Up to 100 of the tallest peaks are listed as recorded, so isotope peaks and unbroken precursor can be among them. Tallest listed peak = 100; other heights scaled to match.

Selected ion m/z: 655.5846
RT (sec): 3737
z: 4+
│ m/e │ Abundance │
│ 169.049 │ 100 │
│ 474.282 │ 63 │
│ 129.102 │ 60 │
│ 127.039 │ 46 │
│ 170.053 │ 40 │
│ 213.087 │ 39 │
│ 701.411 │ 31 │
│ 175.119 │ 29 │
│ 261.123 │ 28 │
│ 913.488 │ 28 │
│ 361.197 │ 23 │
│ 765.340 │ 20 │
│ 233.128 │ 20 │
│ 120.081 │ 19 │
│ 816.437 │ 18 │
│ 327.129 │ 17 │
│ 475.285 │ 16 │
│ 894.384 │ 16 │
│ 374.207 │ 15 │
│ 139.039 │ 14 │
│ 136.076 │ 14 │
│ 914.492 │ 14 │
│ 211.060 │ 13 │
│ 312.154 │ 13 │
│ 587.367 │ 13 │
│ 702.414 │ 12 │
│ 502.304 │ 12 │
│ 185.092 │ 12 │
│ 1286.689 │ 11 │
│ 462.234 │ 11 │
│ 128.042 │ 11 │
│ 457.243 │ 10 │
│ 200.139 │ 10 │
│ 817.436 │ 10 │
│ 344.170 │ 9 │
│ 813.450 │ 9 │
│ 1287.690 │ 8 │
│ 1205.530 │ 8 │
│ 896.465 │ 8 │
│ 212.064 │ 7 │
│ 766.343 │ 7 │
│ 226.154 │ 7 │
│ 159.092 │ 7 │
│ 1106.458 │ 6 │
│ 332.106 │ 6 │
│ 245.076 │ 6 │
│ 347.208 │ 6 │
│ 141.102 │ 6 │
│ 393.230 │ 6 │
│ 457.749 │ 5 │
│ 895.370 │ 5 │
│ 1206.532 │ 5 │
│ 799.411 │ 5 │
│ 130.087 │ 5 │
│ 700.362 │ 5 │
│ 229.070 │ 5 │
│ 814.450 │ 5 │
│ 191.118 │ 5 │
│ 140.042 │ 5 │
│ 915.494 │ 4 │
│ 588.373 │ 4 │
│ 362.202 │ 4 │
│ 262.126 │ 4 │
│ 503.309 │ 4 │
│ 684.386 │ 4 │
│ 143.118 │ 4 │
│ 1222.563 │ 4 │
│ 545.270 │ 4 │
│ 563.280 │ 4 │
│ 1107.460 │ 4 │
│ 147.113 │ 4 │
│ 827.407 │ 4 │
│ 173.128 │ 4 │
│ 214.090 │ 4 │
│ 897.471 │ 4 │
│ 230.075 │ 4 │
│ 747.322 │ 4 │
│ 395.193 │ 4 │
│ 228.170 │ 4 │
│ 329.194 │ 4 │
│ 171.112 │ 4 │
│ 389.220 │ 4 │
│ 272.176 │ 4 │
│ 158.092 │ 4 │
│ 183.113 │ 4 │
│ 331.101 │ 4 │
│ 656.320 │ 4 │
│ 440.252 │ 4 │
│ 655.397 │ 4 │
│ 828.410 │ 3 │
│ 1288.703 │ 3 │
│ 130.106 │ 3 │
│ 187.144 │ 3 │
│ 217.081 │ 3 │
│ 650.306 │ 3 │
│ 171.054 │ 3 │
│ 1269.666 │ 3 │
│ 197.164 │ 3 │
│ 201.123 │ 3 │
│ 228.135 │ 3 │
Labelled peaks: y1+ = 175.12; y2+ = 361.20; y3+ = 474.28; y4+ = 587.37; y5+ = 701.41; y6+ = 816.44; y7+ = 913.49; y7++ = 457.24; y10+ = 1286.69; b2+ = 200.14; b3+ = 347.21; b4+ = 462.23; b5+ = 563.28; b7+ = 765.34; b8+ = 894.38; b10+ = 1106.46; b11+ = 1205.53; y1-NH3+ = 158.09; y2-NH3+ = 344.17; y5-NH3+ = 684.39; y6-NH3+ = 799.41; y7-NH3+ = 896.47; y10-NH3+ = 1269.67; b2-NH3+ = 183.11; b3-H2O+ = 329.19; b5-H2O+ = 545.27; b7-H2O+ = 747.32; internal PD-CO = 185.09; internal PD = 213.09; internal DT = 217.08; internal KP = 226.15; internal NI = 228.14; internal VK = 228.17; internal DN = 230.08; internal PY-CO = 233.13; internal DE = 245.08; internal PY = 261.12; internal PDV = 312.15; internal PDN = 327.13; internal SDE = 332.11; internal PYL = 374.21; internal KPY = 389.22; internal PDVK = 440.25; internal KPYL = 502.30; internal PDVKPY = 700.36; Imm-F = 120.08; Imm-Y = 136.08; Imm-W = 159.09; internal PD iso1 = 214.09; internal PY iso1 = 262.13; y2+ iso1 = 362.20; y7++ iso1 = 457.75; y3+ iso1 = 475.29; internal KPYL iso1 = 503.31; y4+ iso1 = 588.37; y5+ iso1 = 702.41; b7+ iso1 = 766.34; y6+ iso1 = 817.44; y7-NH3+ iso1 = 897.47; y7+ iso1 = 914.49; y7+ iso2 = 915.49; b10+ iso1 = 1107.46; b11+ iso1 = 1206.53; y10+ iso1 = 1287.69; y10+ iso2 = 1288.70
Candidate peptides: {"KAFDTSDEPDVKPYLPDNILWR": "99%"}
Modified residues: none
Elemental formula: C120H179N29O37
Calculated mass: 2618.3017 Da
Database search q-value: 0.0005
Observed mass: 2618.309 Da
Order taken from the database: K1-A2, S6-D7, P9-D10, P13-L15

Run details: Digestion: trypsin. Mass spectrometer: Q Exactive. Fragmentation method: HCD.